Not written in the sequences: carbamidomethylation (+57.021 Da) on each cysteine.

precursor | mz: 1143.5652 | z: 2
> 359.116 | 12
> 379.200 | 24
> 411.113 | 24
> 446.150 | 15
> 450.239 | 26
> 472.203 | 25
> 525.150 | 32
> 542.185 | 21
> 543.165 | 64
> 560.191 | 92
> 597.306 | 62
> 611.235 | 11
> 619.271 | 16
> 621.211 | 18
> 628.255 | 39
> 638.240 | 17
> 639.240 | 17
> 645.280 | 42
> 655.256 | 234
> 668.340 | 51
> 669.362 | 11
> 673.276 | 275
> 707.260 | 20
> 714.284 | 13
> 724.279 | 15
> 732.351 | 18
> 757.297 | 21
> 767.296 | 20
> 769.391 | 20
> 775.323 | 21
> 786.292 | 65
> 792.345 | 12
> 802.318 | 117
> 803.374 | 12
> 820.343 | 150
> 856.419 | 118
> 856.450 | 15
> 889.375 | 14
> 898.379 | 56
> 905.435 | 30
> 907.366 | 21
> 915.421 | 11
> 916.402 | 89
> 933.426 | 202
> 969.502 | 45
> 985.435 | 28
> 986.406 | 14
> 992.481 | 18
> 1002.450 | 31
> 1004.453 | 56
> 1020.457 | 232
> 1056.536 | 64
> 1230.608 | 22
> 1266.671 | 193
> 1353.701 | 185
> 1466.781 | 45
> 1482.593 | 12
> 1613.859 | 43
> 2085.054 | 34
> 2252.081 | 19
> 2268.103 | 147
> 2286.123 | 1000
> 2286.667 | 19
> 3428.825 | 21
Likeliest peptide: SNDENLFLSPISISTAFAMTK (confidence 50%) / SNDENIFLSPISISTAFAMTK (confidence 50%)
Peak identities (first sequence):
359.12 int(NDE)
379.20 y3
446.15 b4
450.24 y4
472.20 int(DENL)
542.19 b5-18
543.17 b5-17
560.19 b5
597.31 y5
645.28 a6
655.26 b6-18
668.34 y6
673.28 b6
769.39 y7
792.35 a7
820.34 b7
856.42 y8
905.44 a8
915.42 b8-18
916.40 b8-17
933.43 b8
969.50 y9
1002.45 b9-18
1020.46 b9
1056.54 y10
1230.61 b11
1266.67 y12
1353.70 y13
1466.78 y14
1613.86 y15
2085.05 y19
2286.12 precursor

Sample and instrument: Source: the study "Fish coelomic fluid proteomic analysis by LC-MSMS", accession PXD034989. Protein cleavage by trypsin. What were the spectra measured on? timsTOF Pro.